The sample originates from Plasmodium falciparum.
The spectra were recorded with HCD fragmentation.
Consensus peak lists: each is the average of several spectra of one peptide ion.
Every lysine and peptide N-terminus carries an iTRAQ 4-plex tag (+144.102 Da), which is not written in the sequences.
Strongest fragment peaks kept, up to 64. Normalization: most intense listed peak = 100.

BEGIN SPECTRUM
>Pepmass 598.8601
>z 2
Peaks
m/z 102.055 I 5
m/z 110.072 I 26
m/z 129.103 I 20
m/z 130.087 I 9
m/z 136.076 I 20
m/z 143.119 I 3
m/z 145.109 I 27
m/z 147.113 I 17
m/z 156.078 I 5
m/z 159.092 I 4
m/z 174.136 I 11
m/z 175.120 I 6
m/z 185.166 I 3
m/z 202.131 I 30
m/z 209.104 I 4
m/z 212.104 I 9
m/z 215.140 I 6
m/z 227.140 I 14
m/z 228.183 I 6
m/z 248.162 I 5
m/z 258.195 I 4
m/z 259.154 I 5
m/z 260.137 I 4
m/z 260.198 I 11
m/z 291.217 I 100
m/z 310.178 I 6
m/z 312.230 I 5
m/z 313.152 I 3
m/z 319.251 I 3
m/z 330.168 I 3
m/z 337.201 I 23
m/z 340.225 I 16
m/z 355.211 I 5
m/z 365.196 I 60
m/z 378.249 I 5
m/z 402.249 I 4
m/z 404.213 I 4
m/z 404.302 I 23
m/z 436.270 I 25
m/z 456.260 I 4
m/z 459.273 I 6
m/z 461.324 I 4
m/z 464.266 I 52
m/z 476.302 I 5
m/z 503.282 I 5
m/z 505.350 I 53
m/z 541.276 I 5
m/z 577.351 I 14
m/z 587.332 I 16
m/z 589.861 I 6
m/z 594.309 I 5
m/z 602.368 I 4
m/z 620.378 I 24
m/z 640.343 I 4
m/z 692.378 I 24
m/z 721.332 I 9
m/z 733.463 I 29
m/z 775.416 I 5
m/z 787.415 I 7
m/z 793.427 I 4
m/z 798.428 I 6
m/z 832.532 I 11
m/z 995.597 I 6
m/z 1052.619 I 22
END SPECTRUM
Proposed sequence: GYVLDTLK 99%
Modified residues: only the fixed ones | Chemical formula: C50[13C]6H93N11[15N]2O15 | Stretches of unproven order: none
Ion assignments: {"y1": 291.217, "y2": 404.302, "y3": 505.350, "y4": 620.378, "y5": 733.463, "y6": 832.532, "y7": 995.597, "b1": 202.131, "b2": 365.196, "b3": 464.266, "b4": 577.351, "b5": 692.378, "b6": 793.427, "y4-18": 602.368, "b6-18": 775.416, "a1": 174.136, "a2": 337.201, "a3": 436.270, "precursor-18^2": 589.861, "internal-TL": 215.140, "internal-LDT": 330.168, "imm Y": 136.076, "cleaved tag": 145.109}